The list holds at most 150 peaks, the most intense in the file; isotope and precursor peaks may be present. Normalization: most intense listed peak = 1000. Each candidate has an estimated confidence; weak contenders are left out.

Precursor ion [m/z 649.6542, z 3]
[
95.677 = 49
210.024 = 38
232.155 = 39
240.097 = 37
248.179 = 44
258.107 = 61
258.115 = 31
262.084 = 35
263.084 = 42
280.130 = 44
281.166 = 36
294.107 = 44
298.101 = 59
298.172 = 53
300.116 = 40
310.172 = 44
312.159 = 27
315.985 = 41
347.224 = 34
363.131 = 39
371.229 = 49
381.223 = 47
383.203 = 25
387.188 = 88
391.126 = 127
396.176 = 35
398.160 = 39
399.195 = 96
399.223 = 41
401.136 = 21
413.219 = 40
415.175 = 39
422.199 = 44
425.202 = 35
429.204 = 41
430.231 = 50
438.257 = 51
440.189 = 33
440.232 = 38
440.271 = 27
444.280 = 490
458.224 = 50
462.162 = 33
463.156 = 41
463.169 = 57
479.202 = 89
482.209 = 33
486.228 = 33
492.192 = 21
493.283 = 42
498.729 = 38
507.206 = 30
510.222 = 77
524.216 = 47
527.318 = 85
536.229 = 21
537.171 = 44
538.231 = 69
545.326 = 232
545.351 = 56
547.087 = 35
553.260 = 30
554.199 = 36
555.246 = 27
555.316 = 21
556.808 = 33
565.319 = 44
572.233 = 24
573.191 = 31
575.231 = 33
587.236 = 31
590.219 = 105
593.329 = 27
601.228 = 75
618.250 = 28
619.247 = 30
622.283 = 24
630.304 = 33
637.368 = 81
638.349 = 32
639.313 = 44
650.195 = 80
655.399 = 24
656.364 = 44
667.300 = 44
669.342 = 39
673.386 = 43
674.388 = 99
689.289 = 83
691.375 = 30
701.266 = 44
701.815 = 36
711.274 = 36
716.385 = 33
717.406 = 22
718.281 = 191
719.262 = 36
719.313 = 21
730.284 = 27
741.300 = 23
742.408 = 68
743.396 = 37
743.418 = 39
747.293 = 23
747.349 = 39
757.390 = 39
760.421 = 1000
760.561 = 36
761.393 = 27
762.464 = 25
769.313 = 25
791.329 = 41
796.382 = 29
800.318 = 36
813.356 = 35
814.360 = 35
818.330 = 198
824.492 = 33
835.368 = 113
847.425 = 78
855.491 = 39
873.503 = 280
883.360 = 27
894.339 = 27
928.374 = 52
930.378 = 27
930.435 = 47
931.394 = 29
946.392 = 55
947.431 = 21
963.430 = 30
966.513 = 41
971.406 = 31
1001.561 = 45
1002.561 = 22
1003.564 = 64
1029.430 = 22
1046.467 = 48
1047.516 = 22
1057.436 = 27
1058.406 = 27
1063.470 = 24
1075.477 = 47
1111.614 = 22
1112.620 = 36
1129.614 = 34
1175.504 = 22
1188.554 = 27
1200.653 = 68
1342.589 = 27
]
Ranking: {"AGEVTC[+57.0215]EAQQISQTPVTK": "99%"}
Molecular formula: C80H135N23O31S | Theoretical neutral mass: 1945.9415 Da | Explained intensity: 43% | Backbone bonds with an ion: 12 of 17
Explained peaks: 760.421: y_7 | 444.280: y_4 | 873.503: y_8 | 545.326: y_5 | 818.330: b_8 | 391.126: int TC[+57.0215]E | 387.188: int GEVT | 527.318: y_5-H2O | 742.408: y_7-H2O | 1200.653: y_11 | 258.107: b_3 | 946.392: b_9 | 928.374: b_9-H2O | 430.231: a_5 | 458.224: b_5 | 1001.561: y_9 | 565.319: y_10++ | 656.364: y_6-NH3 | 673.386: y_6 | 399.223: int TPVT | 743.418: y_7-H2O isotope | 855.491: y_8-H2O | 240.097: b_3-H2O | 743.396: y_7-NH3 | 800.318: b_8-H2O | 262.084: int TC[+57.0215] | 347.224: y_3 | 1129.614: y_10 | 462.162: int TC[+57.0215]EA | 556.808: y_10-NH3++ | 618.250: b_6 | 1057.436: b_10-NH3 | 747.293: b_7 | 1002.561: y_9 isotope | 1111.614: y_10-H2O

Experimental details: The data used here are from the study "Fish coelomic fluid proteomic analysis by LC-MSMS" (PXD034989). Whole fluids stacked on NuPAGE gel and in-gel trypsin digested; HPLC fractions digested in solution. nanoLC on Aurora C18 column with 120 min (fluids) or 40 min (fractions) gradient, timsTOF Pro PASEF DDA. The protease here was trypsin. Source instrument: timsTOF Pro.